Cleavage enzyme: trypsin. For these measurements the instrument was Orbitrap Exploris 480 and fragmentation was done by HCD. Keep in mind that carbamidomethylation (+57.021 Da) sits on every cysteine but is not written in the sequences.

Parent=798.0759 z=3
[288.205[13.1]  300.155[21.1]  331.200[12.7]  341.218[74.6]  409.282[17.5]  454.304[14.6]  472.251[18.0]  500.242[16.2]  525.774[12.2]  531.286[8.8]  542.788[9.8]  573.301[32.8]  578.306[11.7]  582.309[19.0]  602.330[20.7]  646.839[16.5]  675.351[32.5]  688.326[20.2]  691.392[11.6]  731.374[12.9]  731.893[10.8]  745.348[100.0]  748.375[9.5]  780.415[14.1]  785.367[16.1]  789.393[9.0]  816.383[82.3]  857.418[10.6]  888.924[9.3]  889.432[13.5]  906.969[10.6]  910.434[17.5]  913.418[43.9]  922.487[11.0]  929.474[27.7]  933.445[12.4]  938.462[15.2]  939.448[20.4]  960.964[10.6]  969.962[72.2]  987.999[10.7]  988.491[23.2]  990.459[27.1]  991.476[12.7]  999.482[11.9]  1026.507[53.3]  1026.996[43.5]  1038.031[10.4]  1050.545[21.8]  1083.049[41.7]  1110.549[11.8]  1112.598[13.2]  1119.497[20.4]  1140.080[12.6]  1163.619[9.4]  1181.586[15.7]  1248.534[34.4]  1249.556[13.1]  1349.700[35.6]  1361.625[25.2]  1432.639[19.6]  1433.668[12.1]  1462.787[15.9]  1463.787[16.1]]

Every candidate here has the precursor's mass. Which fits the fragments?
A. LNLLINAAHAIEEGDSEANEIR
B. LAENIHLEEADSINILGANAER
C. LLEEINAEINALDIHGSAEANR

LNLLINAAHAIEEGDSEANEIR, labeled A.

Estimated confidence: very high
Peaks accounted for:
- y2+, 288.205
- y4+, 531.286
- y5+, 602.330
- y6+, 731.374
- y8+, 933.445
- y9+, 990.459
- y10+, 1119.497
- y11+, 1248.534
- y12+, 1361.625
- y13+, 1432.639
- y14++, 785.367
- y17++, 913.418
- y18++, 969.962
- y19++, 1026.507
- y20++, 1083.049
- y21++, 1140.080
- b3+, 341.218
- b4+, 454.304
- b19++, 988.491
- y18-H2O++, 960.964